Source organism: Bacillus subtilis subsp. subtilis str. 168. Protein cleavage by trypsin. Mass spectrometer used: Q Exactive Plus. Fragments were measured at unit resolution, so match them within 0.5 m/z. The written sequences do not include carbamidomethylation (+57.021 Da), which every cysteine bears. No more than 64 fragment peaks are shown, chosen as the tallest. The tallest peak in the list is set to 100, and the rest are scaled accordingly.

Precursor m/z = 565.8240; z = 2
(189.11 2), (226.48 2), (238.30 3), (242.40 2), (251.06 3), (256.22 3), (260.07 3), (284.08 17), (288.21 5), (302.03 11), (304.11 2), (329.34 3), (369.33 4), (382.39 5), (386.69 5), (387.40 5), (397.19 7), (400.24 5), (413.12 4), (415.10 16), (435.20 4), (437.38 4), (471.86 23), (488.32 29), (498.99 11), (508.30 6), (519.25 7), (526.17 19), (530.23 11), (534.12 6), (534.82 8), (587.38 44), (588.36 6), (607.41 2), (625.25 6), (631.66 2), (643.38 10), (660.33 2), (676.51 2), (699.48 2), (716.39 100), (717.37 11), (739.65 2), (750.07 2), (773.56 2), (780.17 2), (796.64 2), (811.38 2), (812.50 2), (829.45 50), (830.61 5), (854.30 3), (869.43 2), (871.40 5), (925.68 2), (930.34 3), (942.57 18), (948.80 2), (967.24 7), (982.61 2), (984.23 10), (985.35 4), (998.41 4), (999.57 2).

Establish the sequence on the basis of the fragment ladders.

With a charge of 2+, the precursor at m/z 565.8240 amounts to 1129.633 Da as a neutral molecule.

From a start of water plus a proton (19.018), the y ions read from the C-terminal end:
y2 260.07: +241.05 = a mass that would fit K/Q + L/I
y4 488.32: +228.25 = a mass that would fit D + L/I, or E + V, or M + P, or N + N
y5 587.38: +99.06 = V
y6 716.39: +129.01 = E
y7 829.45: +113.06 = L/I
y8 942.57: +113.12 = L/I
How far from the last y ion to MH+? 188.07 = a mass that would fit G + M, or S + T

The b ions, taken from the N-terminus, build up from a proton (1.007):
b2 189.11: +188.10 = a mass that would fit G + M, or S + T
b3 302.03: +112.92 = L/I
b? 643.38: +341.35 = a gap, not read here
b? 871.40: +228.02 = a mass that would fit D + L/I, or E + V, or M + P, or N + N
Beyond the last b ion, up to the whole peptide (MH+, less water): 241.23 = a mass that would fit K/Q + L/I

Putting the steps together: (188.10 Da)LLEV(228.02 Da)(241.05 Da). This is not a full sequence. Mass does not tell L from I, so L stands for either.

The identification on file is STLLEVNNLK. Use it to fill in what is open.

188.10: ST, 188.080 by calculation
228.02: NN, 228.086 by calculation
241.05: LK, 241.179 by calculation
Its calculated mass is 1129.634 Da, and the precursor gives 1129.633.

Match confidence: confident, 99%
What each peak is: 260.07 is y2, 488.32 is y4, 587.38 is y5, 716.39 is y6, 829.45 is y7, 942.57 is y8, 471.86 is y8++, 189.11 is b2, 302.03 is b3, 643.38 is b6, 871.40 is b8, 284.08 is b3-H2O, 397.19 is b4-H2O, 526.17 is b5-H2O, 415.10 is y7++ or b4, 588.36 is y5 M+1, 717.37 is y6 M+1, 830.61 is y7 M+1